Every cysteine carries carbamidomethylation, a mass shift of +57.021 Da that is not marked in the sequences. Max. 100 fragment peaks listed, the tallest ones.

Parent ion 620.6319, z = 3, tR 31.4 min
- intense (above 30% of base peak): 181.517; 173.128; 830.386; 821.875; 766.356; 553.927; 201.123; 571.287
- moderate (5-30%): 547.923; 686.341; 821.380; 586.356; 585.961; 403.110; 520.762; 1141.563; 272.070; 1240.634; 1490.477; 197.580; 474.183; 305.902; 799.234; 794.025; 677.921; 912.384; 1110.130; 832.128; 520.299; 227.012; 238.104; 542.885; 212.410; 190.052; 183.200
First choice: TVQCMVTGEHMPAASIK (fairly high)
Mods: only the fixed ones
Formula: C77H130N22O25S3
Error: -0.0 ppm
Matched intensity: 60%
Bonds covered: 7 of 16
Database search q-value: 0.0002
Source protein: HNH nuclease domain-containing protein (CHLRE_09g403900v5, A8J1M7)
Measured neutral mass: 1858.874 Da
Labelled peaks: 586.356 is y6, 520.762 is y10²⁺, 1141.563 is y11, 571.287 is y11²⁺, 1240.634 is y12, 686.341 is y13²⁺, 766.356 is y14²⁺, 830.386 is y15²⁺, 553.927 is y15³⁺, 201.123 is b2, 821.380 is y15-H2O²⁺, 821.875 is y15-NH3²⁺, 173.128 is a2

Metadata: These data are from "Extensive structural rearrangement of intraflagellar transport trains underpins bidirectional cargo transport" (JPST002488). The biological material was derived from Chlamydomonas reinhardtii. Conditions of this sample: strain: CC-4422 (dhc1b-3, mt+); genotype: dhc1b-3 temperature-sensitive dynein-2 heavy chain mutant; material: cilia; treatment: 34 °C for 10 hours, in situ DSSO cross-linking; medium: Tris-acetate-phosphate (TAP); extract: DSSO cross-linked peptides, size exclusion chromatography fraction; fraction: SEC C4. Proteins were subjected to digestion with trypsin. Data were collected on Orbitrap Eclipse.